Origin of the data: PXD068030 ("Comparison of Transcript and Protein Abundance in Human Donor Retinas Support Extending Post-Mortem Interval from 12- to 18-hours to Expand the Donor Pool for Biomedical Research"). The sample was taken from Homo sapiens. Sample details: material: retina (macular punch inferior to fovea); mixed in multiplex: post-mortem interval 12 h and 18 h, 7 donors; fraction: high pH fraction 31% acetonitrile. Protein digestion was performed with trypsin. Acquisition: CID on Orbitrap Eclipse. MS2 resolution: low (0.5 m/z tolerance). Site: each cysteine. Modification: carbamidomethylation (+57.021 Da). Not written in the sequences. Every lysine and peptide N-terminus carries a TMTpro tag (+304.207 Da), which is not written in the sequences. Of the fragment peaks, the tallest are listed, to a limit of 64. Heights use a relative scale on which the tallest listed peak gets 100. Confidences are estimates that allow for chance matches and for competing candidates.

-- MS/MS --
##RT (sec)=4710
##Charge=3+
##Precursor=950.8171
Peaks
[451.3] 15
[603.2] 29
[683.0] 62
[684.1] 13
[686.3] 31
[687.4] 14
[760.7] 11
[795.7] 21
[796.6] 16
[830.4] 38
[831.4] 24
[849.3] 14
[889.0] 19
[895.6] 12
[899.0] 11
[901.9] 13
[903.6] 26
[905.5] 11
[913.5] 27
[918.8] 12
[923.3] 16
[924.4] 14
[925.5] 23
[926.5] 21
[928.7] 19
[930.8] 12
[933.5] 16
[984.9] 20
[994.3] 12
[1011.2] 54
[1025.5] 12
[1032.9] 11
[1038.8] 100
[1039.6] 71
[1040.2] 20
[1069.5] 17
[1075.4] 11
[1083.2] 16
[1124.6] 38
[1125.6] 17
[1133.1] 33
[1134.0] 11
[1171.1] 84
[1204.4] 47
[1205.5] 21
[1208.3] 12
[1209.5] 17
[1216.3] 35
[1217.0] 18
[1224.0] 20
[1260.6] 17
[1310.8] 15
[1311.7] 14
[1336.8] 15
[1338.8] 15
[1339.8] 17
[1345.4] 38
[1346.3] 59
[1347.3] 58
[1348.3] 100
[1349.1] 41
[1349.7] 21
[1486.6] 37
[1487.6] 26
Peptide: DFFSMKPEWEN(deam)LNQSNVR (85%); else DFFSMKPEWENLN(deam)QSNVR (10%)
Same sequence; the site is what is uncertain.
Modifications: deamidation on N11
Molecular formula: C115[13C]14H194N28[15N]4O38S
Monoisotopic mass: 2849.4304 Da
Explained intensity: 27%
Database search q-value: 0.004
Source protein: Solute carrier family 12 member 5 (SLC12A5, Q9H2X9)
Residues: 1054-1071
Precursor neutral mass: 2849.429 Da
Order not fixed by the main ion series: M5-K6, P7-E8, E10-N11, L12-N13, Q14-V17
Peak identities under the best match:
mz,ion
603.2,y5
830.4,y7
1260.6,y10
1486.6,y12
1025.5,y14^2
1069.5,y15^2
1216.3,y17^2
683.0,b6^2
889.0,b9^2
1011.2,b11^2
1124.6,b13^2
1338.8,b17^2
686.3,a3
831.4,y7 M+1
1487.6,y12 M+1